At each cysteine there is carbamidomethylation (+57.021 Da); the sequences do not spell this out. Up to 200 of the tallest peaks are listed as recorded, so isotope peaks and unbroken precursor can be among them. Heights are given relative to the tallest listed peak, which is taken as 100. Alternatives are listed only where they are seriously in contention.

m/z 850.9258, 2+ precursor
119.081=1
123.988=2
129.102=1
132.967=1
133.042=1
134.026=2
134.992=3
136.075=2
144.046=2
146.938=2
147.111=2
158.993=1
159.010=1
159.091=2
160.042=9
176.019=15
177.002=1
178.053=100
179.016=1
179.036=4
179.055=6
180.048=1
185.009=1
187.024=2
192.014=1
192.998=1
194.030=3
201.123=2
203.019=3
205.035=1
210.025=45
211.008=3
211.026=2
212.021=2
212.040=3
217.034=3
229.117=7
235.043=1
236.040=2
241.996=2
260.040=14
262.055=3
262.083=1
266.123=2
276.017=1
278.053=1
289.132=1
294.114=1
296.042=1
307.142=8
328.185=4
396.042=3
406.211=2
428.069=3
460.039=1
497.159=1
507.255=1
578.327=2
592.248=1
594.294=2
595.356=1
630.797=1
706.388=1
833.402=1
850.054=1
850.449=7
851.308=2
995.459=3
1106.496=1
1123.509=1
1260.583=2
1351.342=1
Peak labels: 129.102 y1-18, 133.042 Imm-C(cam), 147.111 y1, 159.091 Imm-W, 201.123 a2, 229.117 b2, 289.132 y2-18, 307.142 y2, 328.185 b3, 406.211 y3, 507.255 y4, 578.327 b5, 594.294 y5, 630.797 y10^2, 706.388 b6, 995.459 y8, 1106.496 y9-17, 1123.509 y9, 1260.583 y10
Top candidate: VEVLHQSQWSTVCK, 90%
Molecular formula: C74H117N21O23S
Theoretical neutral mass: 1699.8352 Da
Mass error: +1.1 ppm
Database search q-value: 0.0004
Neutral mass: 1699.837 Da
Residues whose order the peaks leave open: V1-E2, S7-W9

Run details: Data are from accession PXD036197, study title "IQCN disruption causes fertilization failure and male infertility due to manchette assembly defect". Sample organism: Mus musculus. The sample: strain: C57BL/6J; material: testis; time: 8 weeks of age; extract: calmodulin immunoprecipitation eluate. Peptides were generated by digestion with trypsin. Instrument used: Q Exactive HF. The peak lists were processed by MaxQuant, which moves fragments of known charge to their 1+ m/z.